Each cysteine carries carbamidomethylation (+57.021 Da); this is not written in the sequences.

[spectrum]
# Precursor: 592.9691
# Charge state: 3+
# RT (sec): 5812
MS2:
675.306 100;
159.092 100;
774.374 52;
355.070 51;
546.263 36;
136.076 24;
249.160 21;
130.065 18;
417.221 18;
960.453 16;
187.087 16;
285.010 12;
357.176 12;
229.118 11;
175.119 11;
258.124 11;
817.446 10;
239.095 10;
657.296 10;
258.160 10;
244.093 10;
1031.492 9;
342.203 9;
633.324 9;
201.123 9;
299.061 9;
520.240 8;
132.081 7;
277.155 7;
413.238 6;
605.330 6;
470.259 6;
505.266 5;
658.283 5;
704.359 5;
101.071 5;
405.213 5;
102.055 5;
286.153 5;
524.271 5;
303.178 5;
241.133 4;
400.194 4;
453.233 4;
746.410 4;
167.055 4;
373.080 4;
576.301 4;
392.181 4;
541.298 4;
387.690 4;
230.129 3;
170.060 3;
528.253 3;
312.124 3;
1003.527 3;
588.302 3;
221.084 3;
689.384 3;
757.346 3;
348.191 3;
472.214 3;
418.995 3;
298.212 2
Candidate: YLQDLLAWVEENQR - almost certain, 99%
Monoisotopic mass: 1775.8842 Da
Explained intensity: 74%
Protein match: Plectin (Plec, Q9QXS1)
Position in protein: 669-682
Taxon: Mus musculus
Observed mass: 1775.885 Da
Assignments: 101.071: Q immonium, 102.055: E immonium, 136.076: Y immonium, 159.092: W immonium, 175.119: y1+, 201.123: int DL-CO, 229.118: int DL, 230.129: int AW-CO, 244.093: int QD, 249.160: a2+, 258.124: int AW, 277.155: b2+, 286.153: y2-NH3+, 298.212: int LLA, 303.178: y2+, 342.203: int DLL, 357.176: int LQD, 387.690: y6++, 400.194: y3-NH3+, 405.213: b3+, 413.238: int DLLA, 417.221: y3+, 470.259: int LQDL, 472.214: y7-NH3++, 520.240: b4+, 528.253: y4-H2O+, 546.263: y4+, 605.330: a5+, 633.324: b5+, 657.296: y5-H2O+, 658.283: y5-NH3+, 675.306: y5+, 746.410: b6+, 757.346: y6-NH3+, 774.374: y6+, 817.446: b7+, 960.453: y7+, 1003.527: b8+, 1031.492: y8+

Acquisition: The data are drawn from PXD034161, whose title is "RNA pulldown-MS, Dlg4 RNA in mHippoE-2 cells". In terms of species, the sample is from Mus musculus. The study seeks RNA-binding proteins that prefer m6A-modified RNA, using a biotinylated RNA bait from a known m6A site in the Dlg4 (PSD-95) mRNA 3'-UTR. Lysates of a mouse hippocampal cell line were pulled down with m6A-RNA, unmodified A-RNA or no RNA, and the eluates were compared by proteomics. Experimental condition: strain: mHippoE-2; material: hippocampal cell line lysate; extract: RNA pulldown, streptavidin-agarose, biotin elution. The protein sample was treated with trypsin for digestion. Mass spectrometer used: Q Exactive HF.